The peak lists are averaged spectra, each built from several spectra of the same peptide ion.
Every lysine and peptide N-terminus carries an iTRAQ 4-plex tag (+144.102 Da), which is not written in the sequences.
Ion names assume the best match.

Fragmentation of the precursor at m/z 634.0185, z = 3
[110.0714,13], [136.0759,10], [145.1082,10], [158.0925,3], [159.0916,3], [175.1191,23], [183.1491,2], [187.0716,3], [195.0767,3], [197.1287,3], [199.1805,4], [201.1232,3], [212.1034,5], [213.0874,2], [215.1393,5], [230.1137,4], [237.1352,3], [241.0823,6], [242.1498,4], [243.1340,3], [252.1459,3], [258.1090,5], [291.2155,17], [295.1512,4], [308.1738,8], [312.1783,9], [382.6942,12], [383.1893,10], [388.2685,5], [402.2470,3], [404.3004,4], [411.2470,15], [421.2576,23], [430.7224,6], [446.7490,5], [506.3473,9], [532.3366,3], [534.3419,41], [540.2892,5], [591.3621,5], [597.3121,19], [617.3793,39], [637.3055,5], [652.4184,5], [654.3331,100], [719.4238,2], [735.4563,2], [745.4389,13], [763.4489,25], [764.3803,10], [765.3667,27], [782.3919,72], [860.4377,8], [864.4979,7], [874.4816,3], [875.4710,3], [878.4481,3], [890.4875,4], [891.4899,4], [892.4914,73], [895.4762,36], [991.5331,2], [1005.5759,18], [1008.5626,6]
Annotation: y1 at 175.1191 | y2 at 312.1783 | y3 at 411.2470 | y4 at 540.2892 | y5 at 597.3121 | y6 at 654.3331 | y7 at 782.3919 | y8 at 895.4762 | y9 at 1008.5626 | b1 at 308.1738 | b2 at 421.2576 | b3 at 534.3419 | b5 at 763.4489 | b6 at 892.4914 | b7 at 1005.5759 | y1-NH3 at 158.0925 | y2-NH3 at 295.1512 | y6-NH3 at 637.3055 | y7-H2O at 764.3803 | y7-NH3 at 765.3667 | y7-H2O 2+ at 382.6942 | y7-NH3 2+ at 383.1893 | y8-NH3 at 878.4481 | y9-NH3 at 991.5331 | b4-H2O at 617.3793 | b5-H2O at 745.4389 | b6-H2O at 874.4816 | b6-NH3 at 875.4710 | a3 at 506.3473 | a5 at 735.4563 | a6 at 864.4979 | internal GE at 187.0716 | internal LT-H2O at 197.1287 | internal TQ-H2O at 212.1034 | internal LT at 215.1393 | internal TQ at 230.1137 | internal VH at 237.1352 | internal LQ at 242.1498 | internal EL at 243.1340 | internal QE at 258.1090 | imm(H) at 110.0714 | imm(Y) at 136.0759 | whole tag at 145.1082
Proposed sequence: YLLTQELLQGGEVHR, 99%
PTMs: only the fixed ones
Theoretical neutral mass: 1899.0336 Da
Matched intensity: 88%
Cleavages seen: 13 of 14

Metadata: The sample comes from Plasmodium falciparum. Fragmentation method: HCD.